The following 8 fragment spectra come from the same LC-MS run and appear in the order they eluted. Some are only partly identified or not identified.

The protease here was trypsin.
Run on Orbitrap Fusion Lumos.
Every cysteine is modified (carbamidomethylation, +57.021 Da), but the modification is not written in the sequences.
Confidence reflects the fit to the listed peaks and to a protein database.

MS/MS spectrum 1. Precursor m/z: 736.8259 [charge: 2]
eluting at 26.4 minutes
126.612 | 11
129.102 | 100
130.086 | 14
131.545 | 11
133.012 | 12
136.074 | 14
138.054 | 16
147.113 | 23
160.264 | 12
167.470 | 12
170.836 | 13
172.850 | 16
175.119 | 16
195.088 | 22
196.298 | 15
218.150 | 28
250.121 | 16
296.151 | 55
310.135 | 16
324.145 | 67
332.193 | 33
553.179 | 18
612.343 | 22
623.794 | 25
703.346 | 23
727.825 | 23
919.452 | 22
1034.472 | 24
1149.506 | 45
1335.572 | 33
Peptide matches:
#1 HWDDGSN[Deamidated]SLQNAK (0.70)
#2 HWDDGSNSLQ[Deamidated]NAK (0.15)
#3 HWDDGSNSLQN[Deamidated]AK (0.10)
Same sequence; the site is what is uncertain.
Peak annotations (top candidate): 129.10 -> y1-H2O; 324.15 -> b2; 296.15 -> a2; 1149.51 -> y11; 1335.57 -> y12; 332.19 -> y3; 218.15 -> y2; 1034.47 -> y10; 147.11 -> y1; 727.83 -> prec-H2O^2; 919.45 -> y9; 130.09 -> y1-NH3

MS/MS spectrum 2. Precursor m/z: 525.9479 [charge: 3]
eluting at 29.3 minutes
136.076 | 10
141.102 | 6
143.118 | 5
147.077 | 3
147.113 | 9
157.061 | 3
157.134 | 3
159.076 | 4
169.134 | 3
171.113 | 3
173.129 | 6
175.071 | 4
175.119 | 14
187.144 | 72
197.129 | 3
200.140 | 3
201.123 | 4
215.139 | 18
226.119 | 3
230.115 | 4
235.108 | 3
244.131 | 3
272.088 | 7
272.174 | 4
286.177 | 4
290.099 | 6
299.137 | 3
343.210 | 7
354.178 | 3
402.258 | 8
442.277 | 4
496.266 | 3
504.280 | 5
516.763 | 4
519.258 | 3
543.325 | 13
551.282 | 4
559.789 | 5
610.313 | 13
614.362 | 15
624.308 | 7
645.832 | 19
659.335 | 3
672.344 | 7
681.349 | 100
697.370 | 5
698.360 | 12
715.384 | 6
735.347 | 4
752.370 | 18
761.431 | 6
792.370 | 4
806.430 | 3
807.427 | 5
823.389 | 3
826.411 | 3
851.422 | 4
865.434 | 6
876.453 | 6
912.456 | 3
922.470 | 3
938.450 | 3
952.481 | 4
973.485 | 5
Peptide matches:
#1 TIAATQFQPTDARR (0.99)
Peak annotations: 681.35 -> y12^2; 187.14 -> a2; 645.83 -> y11^2; 215.14 -> b2; 175.12 -> y1; 610.31 -> y10^2; 698.36 -> y6-NH3; 402.26 -> y3; 672.34 -> y12-H2O^2; 715.38 -> y6; 559.79 -> y9^2; 697.37 -> y6-H2O; 973.49 -> y8-NH3; 230.12 -> internal-TQ; 551.28 -> y9-NH3^2; 286.18 -> b3; 826.41 -> y7-NH3; 226.12 -> internal-QP; 197.13 -> b2-H2O; 244.13 -> internal-AAT

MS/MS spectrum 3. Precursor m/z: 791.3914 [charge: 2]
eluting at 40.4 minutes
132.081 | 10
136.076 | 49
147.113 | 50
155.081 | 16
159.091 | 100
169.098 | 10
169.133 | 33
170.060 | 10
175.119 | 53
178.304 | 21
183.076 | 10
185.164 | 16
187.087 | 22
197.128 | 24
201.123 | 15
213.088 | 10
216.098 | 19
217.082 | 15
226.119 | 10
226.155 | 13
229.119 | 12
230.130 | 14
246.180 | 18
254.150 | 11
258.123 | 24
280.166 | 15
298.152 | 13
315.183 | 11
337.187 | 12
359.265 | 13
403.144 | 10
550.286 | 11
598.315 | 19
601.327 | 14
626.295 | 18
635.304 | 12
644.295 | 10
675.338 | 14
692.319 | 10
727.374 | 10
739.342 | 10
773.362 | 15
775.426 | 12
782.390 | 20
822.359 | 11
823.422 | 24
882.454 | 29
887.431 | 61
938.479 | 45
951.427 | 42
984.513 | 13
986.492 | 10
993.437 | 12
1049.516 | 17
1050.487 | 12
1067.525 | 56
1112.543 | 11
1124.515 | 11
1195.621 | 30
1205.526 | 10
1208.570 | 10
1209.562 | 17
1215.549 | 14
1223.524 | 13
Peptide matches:
#1 EAWKEYDATELVK (0.99)
Peak annotations: 159.09 -> Imm-W; 1067.53 -> y9; 147.11 -> y1; 136.08 -> Imm-Y; 938.48 -> y8; 1195.62 -> y10; 258.12 -> internal-AW; 782.39 -> prec-H2O^2; 598.32 -> y10^2; 246.18 -> y2; 626.30 -> b5-H2O; 1049.52 -> y9-H2O; 230.13 -> internal-AW-CO; 359.27 -> y3; 1223.52 -> b10; 993.44 -> b8; 775.43 -> y7; 1050.49 -> y9-NH3; 315.18 -> internal-WK; 644.30 -> b5; 183.08 -> b2-H2O; 1205.53 -> b10-H2O

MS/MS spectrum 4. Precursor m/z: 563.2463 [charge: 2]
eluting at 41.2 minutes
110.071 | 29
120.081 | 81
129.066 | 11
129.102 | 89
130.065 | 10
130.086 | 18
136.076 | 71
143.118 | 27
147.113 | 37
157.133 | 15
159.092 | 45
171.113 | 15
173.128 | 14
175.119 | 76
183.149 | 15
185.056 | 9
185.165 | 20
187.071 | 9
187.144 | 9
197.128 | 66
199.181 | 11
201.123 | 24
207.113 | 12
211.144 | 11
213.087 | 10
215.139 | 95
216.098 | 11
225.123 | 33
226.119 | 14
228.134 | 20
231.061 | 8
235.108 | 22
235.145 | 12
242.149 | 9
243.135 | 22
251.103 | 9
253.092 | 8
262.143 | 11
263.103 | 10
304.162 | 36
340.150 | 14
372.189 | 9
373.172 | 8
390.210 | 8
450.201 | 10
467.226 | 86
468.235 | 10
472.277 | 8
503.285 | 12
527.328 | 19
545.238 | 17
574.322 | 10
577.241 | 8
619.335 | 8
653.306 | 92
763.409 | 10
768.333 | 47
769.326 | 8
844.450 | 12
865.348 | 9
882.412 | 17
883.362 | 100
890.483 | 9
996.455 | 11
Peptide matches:
#1 ELN[Deamidated]DWYER (0.99)
Peak annotations: 883.36 -> y6; 215.14 -> a2; 653.31 -> y4; 467.23 -> y3; 175.12 -> y1; 136.08 -> Imm-Y; 768.33 -> y5; 159.09 -> Imm-W; 304.16 -> y2; 225.12 -> b2-H2O; 243.14 -> b2; 340.15 -> b3-H2O; 450.20 -> y3-NH3; 865.35 -> y6-H2O; 231.06 -> internal-N[Deamidated]D

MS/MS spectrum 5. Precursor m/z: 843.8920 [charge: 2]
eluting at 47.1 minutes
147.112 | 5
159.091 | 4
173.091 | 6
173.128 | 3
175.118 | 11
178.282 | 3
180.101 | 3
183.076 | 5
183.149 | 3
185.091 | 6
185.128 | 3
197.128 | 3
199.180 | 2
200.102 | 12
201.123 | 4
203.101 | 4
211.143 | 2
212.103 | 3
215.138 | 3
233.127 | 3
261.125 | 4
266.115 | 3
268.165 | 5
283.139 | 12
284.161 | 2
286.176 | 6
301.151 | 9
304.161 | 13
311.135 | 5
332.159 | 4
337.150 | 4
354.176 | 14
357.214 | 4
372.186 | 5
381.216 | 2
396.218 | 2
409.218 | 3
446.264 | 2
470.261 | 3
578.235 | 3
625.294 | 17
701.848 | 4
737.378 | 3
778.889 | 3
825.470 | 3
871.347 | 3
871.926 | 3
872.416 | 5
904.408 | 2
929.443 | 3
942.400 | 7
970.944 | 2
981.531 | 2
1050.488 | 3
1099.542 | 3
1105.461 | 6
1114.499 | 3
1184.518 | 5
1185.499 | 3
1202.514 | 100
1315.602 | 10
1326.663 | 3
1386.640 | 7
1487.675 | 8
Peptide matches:
#1 AQTALPYAMN[Deamidated]SEFSR (0.98)
Peak annotations: 1202.51 -> y10; 625.29 -> y5; 354.18 -> b4-H2O; 283.14 -> b3-H2O; 200.10 -> b2; 175.12 -> y1; 1315.60 -> y11; 301.15 -> b3; 1487.68 -> y13; 942.40 -> y8; 1386.64 -> y12; 286.18 -> internal-TAL; 1105.46 -> y9; 173.09 -> internal-TA; 183.08 -> b2-NH3; 268.17 -> internal-TAL-H2O; 1184.52 -> y10-H2O; 372.19 -> b4; 261.13 -> internal-PY; 332.16 -> internal-PYA; 183.15 -> internal-LP-CO; 1185.50 -> y10-NH3; 871.35 -> y7; 233.13 -> internal-PY-CO; 929.44 -> b9-H2O; 185.13 -> internal-AL; 409.22 -> y3; 211.14 -> internal-LP

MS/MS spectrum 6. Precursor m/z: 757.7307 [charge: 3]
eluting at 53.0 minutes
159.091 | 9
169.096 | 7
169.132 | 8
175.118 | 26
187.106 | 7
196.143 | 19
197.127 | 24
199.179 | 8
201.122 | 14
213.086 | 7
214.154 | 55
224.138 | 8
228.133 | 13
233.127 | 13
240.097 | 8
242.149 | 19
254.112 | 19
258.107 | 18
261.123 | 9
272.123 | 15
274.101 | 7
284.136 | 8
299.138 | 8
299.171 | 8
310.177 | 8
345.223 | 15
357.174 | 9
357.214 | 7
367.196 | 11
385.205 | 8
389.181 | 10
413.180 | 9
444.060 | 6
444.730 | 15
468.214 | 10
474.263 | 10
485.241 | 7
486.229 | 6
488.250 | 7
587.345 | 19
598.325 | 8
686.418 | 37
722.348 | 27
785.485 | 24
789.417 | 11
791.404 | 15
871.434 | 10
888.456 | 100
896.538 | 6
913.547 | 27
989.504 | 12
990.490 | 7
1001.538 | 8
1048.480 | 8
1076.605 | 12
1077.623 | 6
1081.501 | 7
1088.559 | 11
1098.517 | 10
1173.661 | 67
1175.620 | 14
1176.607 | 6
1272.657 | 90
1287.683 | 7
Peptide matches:
#1 KDWTVQQIPSSLPPLFSGDR (0.90)
Peak annotations: 888.46 -> y8; 1272.66 -> y12; 175.12 -> y1; 254.11 -> internal-PSS-H2O; 791.40 -> y7; 444.73 -> y8^2; 272.12 -> internal-PSS; 789.42 -> b14^2; 1088.56 -> y10; 871.43 -> y8-NH3; 413.18 -> b3-NH3; 159.09 -> Imm-W; 385.21 -> internal-IPSS; 1001.54 -> y9

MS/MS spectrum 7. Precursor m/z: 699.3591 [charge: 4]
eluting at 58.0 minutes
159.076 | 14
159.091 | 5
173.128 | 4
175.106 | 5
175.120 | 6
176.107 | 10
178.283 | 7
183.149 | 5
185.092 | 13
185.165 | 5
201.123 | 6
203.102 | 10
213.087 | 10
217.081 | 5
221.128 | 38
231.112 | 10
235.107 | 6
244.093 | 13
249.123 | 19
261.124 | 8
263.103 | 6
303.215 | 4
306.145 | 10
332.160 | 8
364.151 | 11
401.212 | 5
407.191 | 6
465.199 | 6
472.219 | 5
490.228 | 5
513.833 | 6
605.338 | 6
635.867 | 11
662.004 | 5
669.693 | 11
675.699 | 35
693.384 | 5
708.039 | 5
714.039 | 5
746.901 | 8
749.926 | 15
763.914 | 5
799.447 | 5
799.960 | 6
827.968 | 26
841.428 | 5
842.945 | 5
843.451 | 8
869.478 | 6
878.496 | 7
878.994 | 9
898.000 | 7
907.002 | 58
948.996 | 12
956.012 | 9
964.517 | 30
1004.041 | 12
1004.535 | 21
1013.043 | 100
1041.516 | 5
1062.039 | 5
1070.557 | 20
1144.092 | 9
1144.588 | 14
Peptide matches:
#1 SAFTTFDPDGSGIIN[Deamidated]EDRLRPLLMK (0.98)
Peak annotations: 1013.04 -> y18^2; 907.00 -> y16^2; 221.13 -> internal-FT-CO; 675.70 -> y18^3; 964.52 -> y17^2; 1004.54 -> y18-NH3^2; 1070.56 -> y19^2; 249.12 -> internal-FT; 749.93 -> y12^2; 1144.59 -> y20^2 iso1; 159.08 -> b2; 185.09 -> internal-DP-CO; 1004.04 -> y18-H2O^2; 635.87 -> y10^2; 364.15 -> internal-TFD; 203.10 -> internal-TT; 306.15 -> b3; 231.11 -> internal-FT-H2O; 213.09 -> internal-DP; 956.01 -> y17-NH3^2; 878.99 -> y15^2 iso1; 1144.09 -> y20^2; 261.12 -> y2-NH3; 878.50 -> y15^2; 898.00 -> y16-H2O^2; 513.83 -> y8^2; 263.10 -> internal-FD; 235.11 -> internal-FD-CO; 465.20 -> internal-TTFD; 407.19 -> b4; 693.38 -> y11^2; 714.04 -> y19^3; 1062.04 -> y19-NH3^2; 175.11 -> internal-TT-CO; 490.23 -> b5-H2O

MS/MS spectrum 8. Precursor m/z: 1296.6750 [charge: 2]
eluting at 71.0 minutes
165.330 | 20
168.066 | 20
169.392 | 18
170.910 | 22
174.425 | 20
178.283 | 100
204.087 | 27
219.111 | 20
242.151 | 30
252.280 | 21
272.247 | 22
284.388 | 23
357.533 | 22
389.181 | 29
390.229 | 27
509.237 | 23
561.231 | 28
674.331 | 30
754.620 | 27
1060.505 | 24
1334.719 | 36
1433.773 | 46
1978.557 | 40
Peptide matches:
#1 ADVQM[Oxidation]ISGELVVSGLDSATSLITAAK (0.60)
#2 another sequence or form (0.40)
Peak annotations: 1433.77 -> y15; 1334.72 -> y14; 674.33 -> b6; 561.23 -> b5; 390.23 -> y4; 1060.51 -> b10